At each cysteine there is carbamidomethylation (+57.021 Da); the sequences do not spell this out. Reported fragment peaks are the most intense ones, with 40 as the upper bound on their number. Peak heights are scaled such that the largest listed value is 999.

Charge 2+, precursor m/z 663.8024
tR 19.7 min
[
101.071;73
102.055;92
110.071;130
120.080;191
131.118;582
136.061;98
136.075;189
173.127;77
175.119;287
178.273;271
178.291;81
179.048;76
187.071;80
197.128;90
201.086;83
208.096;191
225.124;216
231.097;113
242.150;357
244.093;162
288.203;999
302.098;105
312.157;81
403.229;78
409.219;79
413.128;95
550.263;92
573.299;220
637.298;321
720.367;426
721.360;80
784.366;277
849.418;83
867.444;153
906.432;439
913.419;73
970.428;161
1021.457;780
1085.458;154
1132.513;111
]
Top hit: LQDGEFSM[Oxidation]DLR (prob. 99%)
Modifications: oxidation on M8; Chemical formula: C55H87N15O21S; Calculated monoisotopic mass: 1325.5922 Da; Matched intensity: 64%; Backbone bonds with an ion: 8 of 10; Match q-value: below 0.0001; Source protein: Profilin-1 (PFN1, P07737); Measured neutral mass: 1325.590 Da; Cleavage: one end was not made by the enzyme
Peaks accounted for: immonium Q 101.07; immonium E 102.06; immonium F 120.08; y1 175.12; b2-NH3 225.12; b2 242.15; y2 288.20; internal DGE 302.10; y3 403.23; y4 550.26; y5-CH4SO 573.30; y5 637.30; y6-CH4SO 720.37; y6 784.37; y8-CH4SO 906.43; y8 970.43; y9-CH4SO 1021.46; y9 1085.46

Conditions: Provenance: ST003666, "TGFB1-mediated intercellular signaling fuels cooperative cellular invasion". Source species: Homo sapiens. Recorded for this sample: material: conditioned medium; strain: leader subpopulation. Proteolysis was carried out with trypsin. How were the spectra acquired? On Thermo Orbitrap Fusion Lumos Tribrid, using HCD.